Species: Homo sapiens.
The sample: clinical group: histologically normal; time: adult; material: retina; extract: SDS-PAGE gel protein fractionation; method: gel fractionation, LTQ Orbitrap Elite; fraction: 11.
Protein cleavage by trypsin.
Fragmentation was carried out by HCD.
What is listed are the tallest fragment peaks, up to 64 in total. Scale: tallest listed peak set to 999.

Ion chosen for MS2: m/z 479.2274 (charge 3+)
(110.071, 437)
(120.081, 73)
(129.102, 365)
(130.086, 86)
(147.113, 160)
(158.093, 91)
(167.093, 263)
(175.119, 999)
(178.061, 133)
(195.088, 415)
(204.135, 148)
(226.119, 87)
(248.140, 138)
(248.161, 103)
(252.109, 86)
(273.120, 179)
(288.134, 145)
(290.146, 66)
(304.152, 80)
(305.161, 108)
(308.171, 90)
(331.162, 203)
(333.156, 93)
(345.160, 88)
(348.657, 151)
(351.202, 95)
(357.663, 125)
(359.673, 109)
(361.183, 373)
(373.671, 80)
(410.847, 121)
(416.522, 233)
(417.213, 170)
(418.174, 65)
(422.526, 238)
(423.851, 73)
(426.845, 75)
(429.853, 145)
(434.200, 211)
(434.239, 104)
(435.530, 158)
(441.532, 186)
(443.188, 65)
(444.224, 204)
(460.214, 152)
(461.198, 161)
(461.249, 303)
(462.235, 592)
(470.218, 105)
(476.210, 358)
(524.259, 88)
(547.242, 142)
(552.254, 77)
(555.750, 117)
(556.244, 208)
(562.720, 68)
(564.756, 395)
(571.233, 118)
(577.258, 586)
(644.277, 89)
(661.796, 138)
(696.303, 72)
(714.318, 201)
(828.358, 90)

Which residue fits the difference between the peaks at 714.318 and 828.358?
The spacing comes out at 114.040. That corresponds to asparagine (N), residue mass 114.043.

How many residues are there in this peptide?
Its length is 13 residues.

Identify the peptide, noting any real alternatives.
IGHGDKNHTDADR - very high

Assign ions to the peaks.
immonium H	110.071
y1-NH3	158.093
int GH-CO	167.093
y1	175.119
int GH	195.088
int NH	252.109
y2-NH3	273.120
y2	290.146
b3	308.171
y6-H2O^2+	348.657
y6^2+	357.663
y3	361.183
y11^3+	422.526
y12^3+	441.532
y8-NH3^2+	470.218
y4	476.210
y10-H2O^2+	555.750
y10-NH3^2+	556.244
y10^2+	564.756
y5	577.258
y12^2+	661.796
y6-H2O	696.303
y6	714.318
y7	828.358